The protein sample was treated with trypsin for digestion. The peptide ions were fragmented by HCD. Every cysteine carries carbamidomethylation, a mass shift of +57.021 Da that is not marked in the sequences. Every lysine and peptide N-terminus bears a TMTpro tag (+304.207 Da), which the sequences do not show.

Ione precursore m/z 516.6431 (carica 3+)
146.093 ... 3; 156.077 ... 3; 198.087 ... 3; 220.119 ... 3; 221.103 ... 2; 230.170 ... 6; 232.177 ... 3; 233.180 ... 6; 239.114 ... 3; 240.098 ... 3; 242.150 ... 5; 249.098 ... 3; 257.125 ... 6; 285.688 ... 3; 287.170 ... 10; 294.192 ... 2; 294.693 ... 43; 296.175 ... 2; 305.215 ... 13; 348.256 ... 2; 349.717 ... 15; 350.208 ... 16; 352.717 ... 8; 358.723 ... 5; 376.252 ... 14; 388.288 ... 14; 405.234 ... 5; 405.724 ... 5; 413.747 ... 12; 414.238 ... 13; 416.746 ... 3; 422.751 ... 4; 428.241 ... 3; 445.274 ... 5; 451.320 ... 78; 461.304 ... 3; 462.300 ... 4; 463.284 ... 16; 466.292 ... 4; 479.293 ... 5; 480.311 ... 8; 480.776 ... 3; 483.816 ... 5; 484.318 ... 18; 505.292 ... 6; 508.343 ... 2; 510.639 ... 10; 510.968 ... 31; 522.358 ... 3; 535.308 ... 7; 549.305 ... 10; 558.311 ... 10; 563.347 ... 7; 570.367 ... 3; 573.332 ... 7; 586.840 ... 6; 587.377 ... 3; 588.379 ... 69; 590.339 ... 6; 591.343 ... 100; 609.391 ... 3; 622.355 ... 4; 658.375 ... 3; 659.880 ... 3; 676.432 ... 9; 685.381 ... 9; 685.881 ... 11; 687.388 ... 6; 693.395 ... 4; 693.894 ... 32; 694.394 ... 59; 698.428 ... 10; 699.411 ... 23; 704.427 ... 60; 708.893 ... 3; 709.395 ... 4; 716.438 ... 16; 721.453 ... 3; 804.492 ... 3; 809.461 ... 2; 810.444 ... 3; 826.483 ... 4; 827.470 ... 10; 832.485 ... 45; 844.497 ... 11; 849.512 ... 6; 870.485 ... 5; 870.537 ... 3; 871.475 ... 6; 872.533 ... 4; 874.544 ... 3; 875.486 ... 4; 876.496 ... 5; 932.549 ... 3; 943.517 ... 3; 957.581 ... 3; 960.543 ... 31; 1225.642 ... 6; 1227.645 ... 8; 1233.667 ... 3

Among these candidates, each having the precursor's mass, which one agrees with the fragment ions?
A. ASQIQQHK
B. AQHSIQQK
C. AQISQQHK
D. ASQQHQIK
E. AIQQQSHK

A, i.e. ASQIQQHK.

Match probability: 99%
Identified fragments:
242.150,internal QI
257.125,internal QQ
294.693,y2^2+
305.215,whole tag
348.256,a1
350.208,y3-NH3^2+
358.723,y3^2+
376.252,b1
414.238,y4-NH3^2+
422.751,y4^2+
445.274,b2-H2O
451.320,y1
463.284,b2
479.293,y5^2+
510.639,precursor-H2O^3+
510.968,precursor-NH3^3+
549.305,b7^2+
563.347,a3
570.367,y2-H2O
573.332,b3-H2O
586.840,y7^2+
588.379,y2
591.343,b3
676.432,a4
698.428,y3-H2O
699.411,y3-NH3
704.427,b4
716.438,y3
804.492,a5
826.483,y4-H2O
827.470,y4-NH3
832.485,b5
844.497,y4
932.549,a6
943.517,b6-NH3
957.581,y5
960.543,b6